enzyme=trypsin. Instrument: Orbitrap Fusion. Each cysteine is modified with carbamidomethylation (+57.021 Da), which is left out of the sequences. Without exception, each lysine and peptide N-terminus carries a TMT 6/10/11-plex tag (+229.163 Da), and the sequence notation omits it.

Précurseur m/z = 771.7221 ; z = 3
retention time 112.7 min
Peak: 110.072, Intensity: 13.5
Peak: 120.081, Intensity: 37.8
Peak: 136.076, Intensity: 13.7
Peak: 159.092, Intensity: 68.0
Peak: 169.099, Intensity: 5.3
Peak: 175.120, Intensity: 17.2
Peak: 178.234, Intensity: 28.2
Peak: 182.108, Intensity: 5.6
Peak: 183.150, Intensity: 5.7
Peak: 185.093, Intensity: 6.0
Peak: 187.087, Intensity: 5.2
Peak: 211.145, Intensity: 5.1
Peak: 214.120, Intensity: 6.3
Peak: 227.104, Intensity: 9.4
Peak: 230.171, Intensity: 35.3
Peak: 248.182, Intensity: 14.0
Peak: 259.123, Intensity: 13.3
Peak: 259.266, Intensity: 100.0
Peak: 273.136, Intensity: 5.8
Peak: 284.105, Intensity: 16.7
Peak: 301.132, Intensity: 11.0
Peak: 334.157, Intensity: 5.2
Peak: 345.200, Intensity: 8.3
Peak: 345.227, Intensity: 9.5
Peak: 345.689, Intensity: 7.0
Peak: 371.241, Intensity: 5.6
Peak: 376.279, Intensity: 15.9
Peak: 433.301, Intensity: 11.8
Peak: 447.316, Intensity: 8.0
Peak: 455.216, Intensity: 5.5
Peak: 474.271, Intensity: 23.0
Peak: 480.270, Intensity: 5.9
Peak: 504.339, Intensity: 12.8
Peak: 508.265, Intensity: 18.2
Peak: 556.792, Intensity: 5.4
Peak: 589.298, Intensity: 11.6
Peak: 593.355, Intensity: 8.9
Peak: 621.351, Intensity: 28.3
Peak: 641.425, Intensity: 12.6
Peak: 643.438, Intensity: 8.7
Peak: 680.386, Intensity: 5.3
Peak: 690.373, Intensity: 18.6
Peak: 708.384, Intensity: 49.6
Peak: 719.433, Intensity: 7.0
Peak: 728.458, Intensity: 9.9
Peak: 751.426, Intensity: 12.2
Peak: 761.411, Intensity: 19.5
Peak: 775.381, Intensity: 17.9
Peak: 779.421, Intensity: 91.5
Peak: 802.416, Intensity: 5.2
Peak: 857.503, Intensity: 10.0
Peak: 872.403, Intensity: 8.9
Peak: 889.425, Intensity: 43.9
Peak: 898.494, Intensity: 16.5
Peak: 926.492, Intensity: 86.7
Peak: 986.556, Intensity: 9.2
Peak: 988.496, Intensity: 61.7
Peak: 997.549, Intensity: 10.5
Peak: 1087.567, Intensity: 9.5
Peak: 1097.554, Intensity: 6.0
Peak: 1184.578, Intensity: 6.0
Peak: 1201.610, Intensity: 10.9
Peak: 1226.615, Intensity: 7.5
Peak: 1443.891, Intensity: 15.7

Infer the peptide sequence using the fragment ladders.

The precursor's neutral mass is 2312.144 Da, given m/z 771.7221 and charge 3+.

y ladder (C-terminus first), start = water + proton (19.018):
y1 175.120: +156.102 = R
y3 345.227: +170.107 = a gap consistent with A + V, or G + L/I
y4 474.271: +129.044 = E
y5 589.298: +115.027 = D
y6 775.381: +186.083 = W
y7 889.425: +114.044 = N
y8 988.496: +99.071 = V
y9 1087.567: +99.071 = V
y10 1201.610: +114.043 = N
Delta mass, final y ion to intact peptide (MH+): 1111.54 = a gap that this step does not resolve

b ladder, read from the N-terminal end, beginning with a proton (1.007):
b1 345.200: +344.193 = D with the terminal +229.16
b2 508.265: +163.065 = Y
b3 621.351: +113.086 = L/I
b4 708.384: +87.033 = S
b5 779.421: +71.037 = A
b6 926.492: +147.071 = F
b8 1226.615: +300.123 = a gap consistent with H + Y, or N + W

Between the cleavages of b 926.492 and y 1201.610, by the precursor mass: 186.06 = W

Putting the steps together: DYLSAFWNVVNWDE{170.107}R. This is not a full sequence. L = Leu or Ile.

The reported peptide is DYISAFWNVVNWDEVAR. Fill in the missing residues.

VA weighs 170.106, for the gap of 170.107.
Total: 2312.143 Da calculated, 2312.144 Da from the precursor.

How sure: confident
Fragment ions: 175.120 y(1), 345.227 y(3), 474.271 y(4), 589.298 y(5), 775.381 y(6), 889.425 y(7), 988.496 y(8), 1087.567 y(9), 1201.610 y(10), 345.200 b(1), 508.265 b(2), 621.351 b(3), 708.384 b(4), 779.421 b(5), 926.492 b(6), 1226.615 b(8), 872.403 y(7)-NH3, 1184.578 y(10)-NH3, 690.373 b(4)-H2O, 761.411 b(5)-H2O, 480.270 a(2), 593.355 a(3), 680.386 a(4), 751.426 a(5), 898.494 a(6), 214.120 int(NV), 273.136 int(WN-CO), 301.132 int(WN), 334.157 int(FW), 120.081 imm F, 136.076 imm Y, 159.092 imm W, 230.171 whole tag